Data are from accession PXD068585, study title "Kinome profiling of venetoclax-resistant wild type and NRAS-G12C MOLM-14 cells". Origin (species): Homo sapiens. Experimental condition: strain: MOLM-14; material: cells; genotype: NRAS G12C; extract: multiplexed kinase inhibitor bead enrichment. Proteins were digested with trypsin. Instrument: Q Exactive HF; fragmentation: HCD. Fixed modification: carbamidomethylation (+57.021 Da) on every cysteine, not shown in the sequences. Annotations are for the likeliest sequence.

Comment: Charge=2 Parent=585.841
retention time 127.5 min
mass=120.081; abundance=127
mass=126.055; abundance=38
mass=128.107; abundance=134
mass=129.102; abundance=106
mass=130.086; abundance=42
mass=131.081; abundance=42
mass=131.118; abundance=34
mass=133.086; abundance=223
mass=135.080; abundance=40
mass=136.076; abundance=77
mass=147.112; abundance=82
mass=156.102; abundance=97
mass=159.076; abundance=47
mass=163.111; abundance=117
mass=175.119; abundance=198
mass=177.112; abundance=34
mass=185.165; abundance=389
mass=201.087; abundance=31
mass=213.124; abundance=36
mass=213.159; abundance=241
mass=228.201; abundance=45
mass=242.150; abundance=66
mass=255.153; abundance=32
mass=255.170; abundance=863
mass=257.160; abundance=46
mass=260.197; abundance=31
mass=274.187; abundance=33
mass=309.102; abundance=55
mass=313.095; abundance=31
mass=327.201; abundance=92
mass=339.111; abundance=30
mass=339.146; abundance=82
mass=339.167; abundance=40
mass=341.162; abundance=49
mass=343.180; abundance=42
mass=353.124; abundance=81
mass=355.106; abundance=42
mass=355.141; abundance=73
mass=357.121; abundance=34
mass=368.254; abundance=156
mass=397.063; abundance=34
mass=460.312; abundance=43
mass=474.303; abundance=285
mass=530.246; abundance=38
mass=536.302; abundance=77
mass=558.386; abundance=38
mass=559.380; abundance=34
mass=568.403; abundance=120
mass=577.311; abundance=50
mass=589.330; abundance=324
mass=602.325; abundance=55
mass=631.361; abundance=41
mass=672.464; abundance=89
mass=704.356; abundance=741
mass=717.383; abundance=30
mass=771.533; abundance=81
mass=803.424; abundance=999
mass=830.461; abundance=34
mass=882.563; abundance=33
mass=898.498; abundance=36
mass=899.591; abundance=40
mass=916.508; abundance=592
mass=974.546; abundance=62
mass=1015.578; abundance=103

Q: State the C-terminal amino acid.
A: It is arginine (R).

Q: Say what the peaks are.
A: y1 +R 175.119 | y2 +V 274.187 | y4 +SI 474.303 | y5 +D 589.330 | y6 +D 704.356 | y7 +V 803.424 | y8 +L 916.508 | y9 +V 1015.578 | b1 +[Acetyl]-I 156.102 | b2 +V 255.170 | b3 +L 368.254 | y2-NH3 257.160 | y8-H2O 898.498 | a1 128.107 | VL-CO internal 185.165 | VL internal 213.159

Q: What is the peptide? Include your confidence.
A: [Acetyl]-IVLVDDSIVR (good, 85%)

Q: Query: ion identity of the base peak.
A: For m/z 803.424, the assignment is y7: the last 7 residues (VDDSIVR), charge 1+.